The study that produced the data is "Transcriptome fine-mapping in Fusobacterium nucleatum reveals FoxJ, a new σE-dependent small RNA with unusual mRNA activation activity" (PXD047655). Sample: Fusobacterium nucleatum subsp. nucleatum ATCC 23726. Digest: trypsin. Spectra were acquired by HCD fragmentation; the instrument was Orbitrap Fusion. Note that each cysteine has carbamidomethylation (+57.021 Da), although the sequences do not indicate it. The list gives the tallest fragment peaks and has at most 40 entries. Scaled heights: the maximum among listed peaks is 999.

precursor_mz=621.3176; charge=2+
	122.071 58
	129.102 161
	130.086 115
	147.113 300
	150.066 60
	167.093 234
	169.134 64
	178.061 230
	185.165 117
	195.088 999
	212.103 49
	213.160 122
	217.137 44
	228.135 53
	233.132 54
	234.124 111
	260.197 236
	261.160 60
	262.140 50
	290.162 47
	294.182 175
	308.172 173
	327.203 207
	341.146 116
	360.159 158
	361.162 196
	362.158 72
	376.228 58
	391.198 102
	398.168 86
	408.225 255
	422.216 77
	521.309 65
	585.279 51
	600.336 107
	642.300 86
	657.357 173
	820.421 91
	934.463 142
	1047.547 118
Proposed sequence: GHINYGPNEIK (confidence 99%)
Formula: C55H84N16O17 | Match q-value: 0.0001 | Protein match: DUF4015 domain-containing protein (HMPREF0397_1175, D5RD90) | Location: 431-441 | Protein's organism: Fusobacterium nucleatum
Ion assignments:
	122.071 58 ?
	129.102 161 y1-H2O
	130.086 115 y1-NH3
	147.113 300 y1
	150.066 60 ?
	167.093 234 a2
	169.134 64 ?
	178.061 230 ?
	185.165 117 ?
	195.088 999 b2
	212.103 49 int PN
	213.160 122 ?
	217.137 44 ?
	228.135 53 int IN
	233.132 54 ?
	234.124 111 ?
	260.197 236 y2
	261.160 60 ?
	262.140 50 ?
	290.162 47 b3-H2O
	294.182 175 ?
	308.172 173 b3
	327.203 207 ?
	341.146 116 int PNE
	360.159 158 ?
	361.162 196 ?
	362.158 72 ?
	376.228 58 ?
	391.198 102 int INY
	398.168 86 int GPNE
	408.225 255 ?
	422.216 77 b4
	521.309 65 ?
	585.279 51 b5
	600.336 107 y5
	642.300 86 b6
	657.357 173 y6
	820.421 91 y7
	934.463 142 y8
	1047.547 118 y9